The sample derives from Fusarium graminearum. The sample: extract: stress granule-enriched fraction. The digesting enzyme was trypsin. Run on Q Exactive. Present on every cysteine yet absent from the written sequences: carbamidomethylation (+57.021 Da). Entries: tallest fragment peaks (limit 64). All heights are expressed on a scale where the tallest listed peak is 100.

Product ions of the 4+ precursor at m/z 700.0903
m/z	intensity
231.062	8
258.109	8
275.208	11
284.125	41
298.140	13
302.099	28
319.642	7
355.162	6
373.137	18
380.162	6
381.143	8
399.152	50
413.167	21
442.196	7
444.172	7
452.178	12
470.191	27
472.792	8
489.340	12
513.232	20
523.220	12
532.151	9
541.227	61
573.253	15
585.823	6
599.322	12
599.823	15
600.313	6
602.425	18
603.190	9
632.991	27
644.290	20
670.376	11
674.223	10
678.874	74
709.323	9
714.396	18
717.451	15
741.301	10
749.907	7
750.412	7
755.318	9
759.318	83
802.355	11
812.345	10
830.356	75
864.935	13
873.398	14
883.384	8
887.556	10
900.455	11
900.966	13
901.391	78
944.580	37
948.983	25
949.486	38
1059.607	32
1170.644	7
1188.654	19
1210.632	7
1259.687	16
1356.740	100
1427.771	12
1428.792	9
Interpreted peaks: 231.062 = int(DD); 258.109 = int(ADA); 275.208 = y(2); 284.125 = int(PAD); 298.140 = int(PAE); 302.099 = int(DDA); 355.162 = int(DAAP); 373.137 = int(DADA); 380.162 = b(7)++; 399.152 = int(PADD); 413.167 = int(PAED); 442.196 = b(9)-H2O++; 470.191 = int(PADDA); 472.792 = y(9)++; 489.340 = y(4); 541.227 = int(PADDAA); 573.253 = b(5); 585.823 = y(11)-H2O++; 602.425 = y(5); 632.991 = y(19)+++; 644.290 = b(6); 678.874 = y(13)++; 714.396 = y(14)++; 717.451 = y(6); 741.301 = b(7)-H2O; 749.907 = y(15)++; 750.412 = y(15)++ isotope; 759.318 = b(7); 802.355 = a(8); 812.345 = b(8)-H2O; 830.356 = b(8); 864.935 = y(17)++; 873.398 = a(9); 883.384 = b(9)-H2O; 887.556 = y(8); 900.455 = y(18)++; 901.391 = b(9); 944.580 = y(9); 948.983 = y(19)++; 949.486 = y(19)++ isotope; 1059.607 = y(10); 1170.644 = y(11)-H2O; 1188.654 = y(11); 1259.687 = y(12); 1356.740 = y(13); 1427.771 = y(14)
Rank 1: KVDDDADAAPADDAAPAEDGGLDLTLKK
Probability: 0.99
Calculated mass: 2796.3301 Da
Explained intensity: 86%
Bonds covered: 19 of 27
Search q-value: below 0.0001
Source protein: Translation initiation factor IF2/IF5 domain-containing protein (FUG_LOCUS179050, A0A2H3GNT0)
Residues: 93-120
Observed mass: 2796.332 Da
Order not shown by the fragments: K1-D5, G21-L22, T25-L26